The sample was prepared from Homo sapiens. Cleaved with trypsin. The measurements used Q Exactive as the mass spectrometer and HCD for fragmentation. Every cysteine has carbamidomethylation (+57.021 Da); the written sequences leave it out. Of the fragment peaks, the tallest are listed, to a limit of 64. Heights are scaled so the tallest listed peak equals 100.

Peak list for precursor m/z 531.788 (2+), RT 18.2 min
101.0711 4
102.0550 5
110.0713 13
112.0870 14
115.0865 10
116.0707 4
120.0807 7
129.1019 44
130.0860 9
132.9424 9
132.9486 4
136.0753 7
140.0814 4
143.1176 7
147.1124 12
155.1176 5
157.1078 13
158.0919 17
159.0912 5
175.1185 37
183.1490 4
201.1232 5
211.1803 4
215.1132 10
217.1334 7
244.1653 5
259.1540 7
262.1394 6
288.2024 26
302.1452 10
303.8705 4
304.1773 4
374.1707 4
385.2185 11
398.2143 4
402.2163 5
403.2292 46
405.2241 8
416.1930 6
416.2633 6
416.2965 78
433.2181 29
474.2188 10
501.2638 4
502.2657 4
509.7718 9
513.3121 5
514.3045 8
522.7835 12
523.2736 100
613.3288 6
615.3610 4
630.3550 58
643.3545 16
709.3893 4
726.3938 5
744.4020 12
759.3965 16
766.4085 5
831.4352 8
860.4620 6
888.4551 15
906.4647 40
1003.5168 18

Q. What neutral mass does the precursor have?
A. From (m/z − 1.00728) × 2 we get 1061.561 Da.

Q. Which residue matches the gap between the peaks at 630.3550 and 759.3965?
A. The gap equals 129.0415 and corresponds to glutamate (E), which has a residue mass of 129.0426.

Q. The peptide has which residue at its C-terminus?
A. R (arginine).

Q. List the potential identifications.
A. RFEPLTSGR
Confidence: very strong, 99%

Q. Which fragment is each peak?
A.
102.0550	imm(E)
112.0870	imm(R-NH3)
120.0807	imm(F)
157.1078	y1-H2O
158.0919	y1-NH3
175.1185	y1
215.1132	y2-NH3
302.1452	y3-NH3
304.1773	b2
374.1707	internal-FEP
405.2241	a3
416.1930	b3-NH3
433.2181	b3
522.7835	p-H2O(2+)
523.2736	p-NH3(2+)
613.3288	y6-NH3
615.3610	a5
630.3550	y6
643.3545	b5
726.3938	b6-H2O
744.4020	b6
759.3965	y7
831.4352	b7
860.4620	a8
888.4551	b8
906.4647	y8

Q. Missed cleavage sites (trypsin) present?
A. 1, C-terminal to R1.

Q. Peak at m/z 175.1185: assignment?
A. The peak at m/z 175.1185 is the ion y1, which here means the last residue (R), charge 1+.

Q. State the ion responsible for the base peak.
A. m/z 523.2736 corresponds to p-NH3(2+), i.e. the whole peptide after loss of ammonia.

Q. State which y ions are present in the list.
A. y1, y6, y7 and y8.